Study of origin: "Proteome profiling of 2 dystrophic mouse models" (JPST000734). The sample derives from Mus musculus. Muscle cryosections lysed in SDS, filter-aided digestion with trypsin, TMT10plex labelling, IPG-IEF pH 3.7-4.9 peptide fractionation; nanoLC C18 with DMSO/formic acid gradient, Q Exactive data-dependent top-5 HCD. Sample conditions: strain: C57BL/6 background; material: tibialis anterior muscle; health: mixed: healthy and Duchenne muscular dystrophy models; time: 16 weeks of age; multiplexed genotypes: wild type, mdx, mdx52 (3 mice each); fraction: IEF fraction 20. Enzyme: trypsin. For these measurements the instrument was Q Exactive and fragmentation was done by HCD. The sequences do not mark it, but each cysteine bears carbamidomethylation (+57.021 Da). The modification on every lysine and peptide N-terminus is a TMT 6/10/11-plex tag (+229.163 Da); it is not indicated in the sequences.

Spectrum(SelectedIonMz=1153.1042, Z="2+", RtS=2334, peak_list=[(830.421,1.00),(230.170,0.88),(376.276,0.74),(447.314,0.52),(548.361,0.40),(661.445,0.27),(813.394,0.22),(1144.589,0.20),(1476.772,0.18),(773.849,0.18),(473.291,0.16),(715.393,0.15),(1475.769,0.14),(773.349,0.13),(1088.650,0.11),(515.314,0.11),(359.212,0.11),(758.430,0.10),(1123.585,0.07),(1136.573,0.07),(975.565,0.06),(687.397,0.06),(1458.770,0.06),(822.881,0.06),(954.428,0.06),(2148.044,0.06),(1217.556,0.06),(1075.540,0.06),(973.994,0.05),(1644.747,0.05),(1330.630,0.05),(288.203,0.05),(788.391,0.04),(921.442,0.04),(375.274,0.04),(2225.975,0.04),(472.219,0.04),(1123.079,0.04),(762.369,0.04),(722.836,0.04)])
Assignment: ERAEDEEEINAELTAK (very high)
PTMs: only the fixed ones
Theoretical neutral mass: 2304.1851 Da
Bonds covered: 11 of 15
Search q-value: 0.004
Residues the ladder does not order: A3-E4, A11-E12
Labelled peaks: 230.170 [intact tag], 359.212 [b1], 376.276 [y1], 447.314 [y2], 515.314 [b2], 548.361 [y3], 661.445 [y4], 687.397 [a4], 715.393 [b4], 722.836 [b10 2+], 813.394 [b5-NH3], 822.881 [b12 2+], 830.421 [b5], 921.442 [b14-NH3 2+], 973.994 [y15 2+], 975.565 [y7], 1088.650 [y8], 1144.589 [parent-NH3 2+], 1217.556 [b8], 1330.630 [b9], 1475.769 [y11], 1476.772 [y11 13C], 1644.747 [b12]